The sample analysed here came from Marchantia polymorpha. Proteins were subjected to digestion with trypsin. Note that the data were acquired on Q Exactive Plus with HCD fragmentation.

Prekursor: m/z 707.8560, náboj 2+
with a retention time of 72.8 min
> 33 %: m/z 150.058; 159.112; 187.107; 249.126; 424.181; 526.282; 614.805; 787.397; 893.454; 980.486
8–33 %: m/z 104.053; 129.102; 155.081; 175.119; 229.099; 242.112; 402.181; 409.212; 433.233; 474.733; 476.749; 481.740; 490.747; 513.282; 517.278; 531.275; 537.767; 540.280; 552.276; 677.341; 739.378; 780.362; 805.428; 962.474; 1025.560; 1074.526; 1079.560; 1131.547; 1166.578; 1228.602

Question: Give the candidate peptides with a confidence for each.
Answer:
1. VSPGPGDKPMISVM - firm

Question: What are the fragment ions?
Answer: {"104.053": "immonium M", "150.058": "y1", "155.081": "int. PG", "159.112": "a2", "187.107": "b2", "229.099": "int. PM", "242.112": "int. SPG", "249.126": "y2", "409.212": "b9-H2O++", "424.181": "int. PGPGD", "474.733": "b10-H2O++", "531.275": "b11-H2O++", "537.767": "y10++", "540.280": "b11++", "552.276": "int. PGPGDK", "614.805": "y12++", "805.428": "y7", "1074.526": "y10", "1079.560": "b11", "1131.547": "y11", "1166.578": "b12", "1228.602": "y12"}

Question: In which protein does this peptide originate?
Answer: Uncharacterized protein (AXG93_3506s1130, A0A176VKF2), residues 97 to 110.